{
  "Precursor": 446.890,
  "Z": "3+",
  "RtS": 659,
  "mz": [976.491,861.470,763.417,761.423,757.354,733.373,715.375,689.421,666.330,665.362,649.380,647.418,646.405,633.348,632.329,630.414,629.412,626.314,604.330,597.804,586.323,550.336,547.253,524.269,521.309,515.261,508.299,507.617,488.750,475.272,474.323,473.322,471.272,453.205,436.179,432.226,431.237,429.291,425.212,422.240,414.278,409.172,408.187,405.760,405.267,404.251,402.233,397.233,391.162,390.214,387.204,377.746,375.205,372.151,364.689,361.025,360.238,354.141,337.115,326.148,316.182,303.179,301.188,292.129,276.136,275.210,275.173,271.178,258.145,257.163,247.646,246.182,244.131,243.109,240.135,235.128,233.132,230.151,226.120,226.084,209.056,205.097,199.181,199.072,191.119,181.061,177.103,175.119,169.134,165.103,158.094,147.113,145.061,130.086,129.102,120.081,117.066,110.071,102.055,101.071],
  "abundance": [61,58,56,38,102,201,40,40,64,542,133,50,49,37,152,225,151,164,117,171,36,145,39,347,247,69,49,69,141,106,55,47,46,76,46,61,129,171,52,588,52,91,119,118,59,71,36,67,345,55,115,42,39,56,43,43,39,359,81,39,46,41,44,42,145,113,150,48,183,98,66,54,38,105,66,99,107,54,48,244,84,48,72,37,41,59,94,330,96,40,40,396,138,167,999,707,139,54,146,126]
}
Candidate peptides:
1) SGFADKEEAGTVK (very strong, 99%)
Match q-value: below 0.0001; Protein: Serine/threonine protein kinase (Amuc_0078, B2ULD4); Protein positions: 401-413; Neutral mass: 1337.648 Da; Stretches of unproven order: E8-A9, G10-T11
Peak assignments:
| m/z | ion |
|---|---|
| 102.06 | immonium E |
| 117.07 | a2 |
| 120.08 | immonium F |
| 129.10 | y1-18 |
| 130.09 | y1-17 |
| 145.06 | b2 |
| 147.11 | y1 |
| 240.14 | int GTV-18 |
| 246.18 | y2 |
| 258.15 | int GTV |
| 276.14 | int GFA |
| 292.13 | b3 |
| 391.16 | int GFAD |
| 404.25 | y4 |
| 431.24 | y8^2 |
| 488.75 | y9^2 |
| 515.26 | y10-18^2 |
| 524.27 | y10^2 |
| 586.32 | y6-18 |
| 597.80 | y11^2 |
| 604.33 | y6 |
| 626.31 | y12^2 |
| 733.37 | y7 |
| 861.47 | y8 |
| 976.49 | y9 |

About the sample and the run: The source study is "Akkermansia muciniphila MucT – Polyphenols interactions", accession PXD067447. Species sampled: Akkermansia muciniphila ATCC BAA-835. Digested with trypsin. Instrument: Orbitrap Exploris 480 (fragmentation by HCD).